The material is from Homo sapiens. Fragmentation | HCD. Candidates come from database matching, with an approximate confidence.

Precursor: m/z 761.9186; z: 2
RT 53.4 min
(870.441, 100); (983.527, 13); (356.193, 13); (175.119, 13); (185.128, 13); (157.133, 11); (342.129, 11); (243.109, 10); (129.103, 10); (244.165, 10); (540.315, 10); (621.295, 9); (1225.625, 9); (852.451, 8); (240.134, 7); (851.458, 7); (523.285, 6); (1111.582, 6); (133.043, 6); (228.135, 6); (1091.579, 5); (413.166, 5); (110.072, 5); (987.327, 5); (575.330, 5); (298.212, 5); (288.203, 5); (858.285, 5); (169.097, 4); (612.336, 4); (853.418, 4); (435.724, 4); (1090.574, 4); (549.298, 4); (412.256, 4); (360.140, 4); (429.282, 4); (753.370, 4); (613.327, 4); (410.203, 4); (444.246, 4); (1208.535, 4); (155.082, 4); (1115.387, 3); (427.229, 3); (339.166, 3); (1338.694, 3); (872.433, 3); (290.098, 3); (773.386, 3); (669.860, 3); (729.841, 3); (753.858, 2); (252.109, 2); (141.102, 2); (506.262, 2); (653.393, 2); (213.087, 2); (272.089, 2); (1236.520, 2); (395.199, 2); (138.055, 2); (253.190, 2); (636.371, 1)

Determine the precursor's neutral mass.
1521.823 Da, obtained as 2 × (m/z − 1.00728).

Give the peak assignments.
175.119 y1, 288.203 y2, 549.298 y5, 773.386 y7, 870.441 y8, 435.724 y8++, 983.527 y9, 1111.582 y10, 1225.625 y11, 669.860 y12++, 185.128 b2, 298.212 b3, 412.256 b4, 540.315 b5, 653.393 b6, 853.418 y8-NH3, 523.285 b5-NH3, 636.371 b6-NH3, 157.133 a2, 228.135 internal-LN, 243.109 internal-NQ, 356.193 internal-LNQ, 110.072 imm. H

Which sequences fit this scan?
AILNQIPSHSSSIR
ID confidence: 99%

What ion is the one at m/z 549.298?
The identity of the m/z 549.298 peak is y5: the last 5 residues (SSSIR), charge 1+.